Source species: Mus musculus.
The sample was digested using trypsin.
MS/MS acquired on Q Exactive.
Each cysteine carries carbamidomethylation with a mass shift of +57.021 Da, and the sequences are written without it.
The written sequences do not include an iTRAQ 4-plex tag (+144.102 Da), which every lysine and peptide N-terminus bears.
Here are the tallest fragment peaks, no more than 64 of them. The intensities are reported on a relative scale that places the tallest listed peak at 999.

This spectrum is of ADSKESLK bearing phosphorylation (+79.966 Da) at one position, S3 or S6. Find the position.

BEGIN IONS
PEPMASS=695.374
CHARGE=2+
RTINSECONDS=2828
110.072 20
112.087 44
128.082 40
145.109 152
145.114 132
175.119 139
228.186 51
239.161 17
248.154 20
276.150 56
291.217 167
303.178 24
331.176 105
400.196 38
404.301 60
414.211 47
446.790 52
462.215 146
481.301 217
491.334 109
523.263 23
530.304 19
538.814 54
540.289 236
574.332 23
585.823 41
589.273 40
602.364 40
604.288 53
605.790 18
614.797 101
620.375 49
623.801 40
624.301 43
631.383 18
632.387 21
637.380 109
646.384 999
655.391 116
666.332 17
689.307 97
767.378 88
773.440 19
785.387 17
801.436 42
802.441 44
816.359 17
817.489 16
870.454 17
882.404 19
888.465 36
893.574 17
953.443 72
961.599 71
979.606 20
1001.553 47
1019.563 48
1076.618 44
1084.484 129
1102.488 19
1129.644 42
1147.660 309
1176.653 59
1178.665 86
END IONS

Modified at S3: ADS(+79.97)KESLK. ion(s): y5^2+ at 446.790, y3 at 491.334 and y4 at 620.375 | fits: S3 | does not fit: S6.

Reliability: confident, 99%
Fragment ions: 291.217 = y1; 404.301 = y2; 491.334 = y3; 620.375 = y4; 446.790 = y5^2+; 331.176 = b2; 602.364 = y4-H2O; 961.599 = y6-H3PO4; 481.301 = y6-H3PO4^2+; 1076.618 = y7-H3PO4; 538.814 = y7-H3PO4^2+; 400.196 = b3-H3PO4; 801.436 = b5-H3PO4; 888.465 = b6-H3PO4; 1001.553 = b7-H3PO4; 303.178 = a2; 646.384 = precursor-H3PO4^2+; 145.109 = whole tag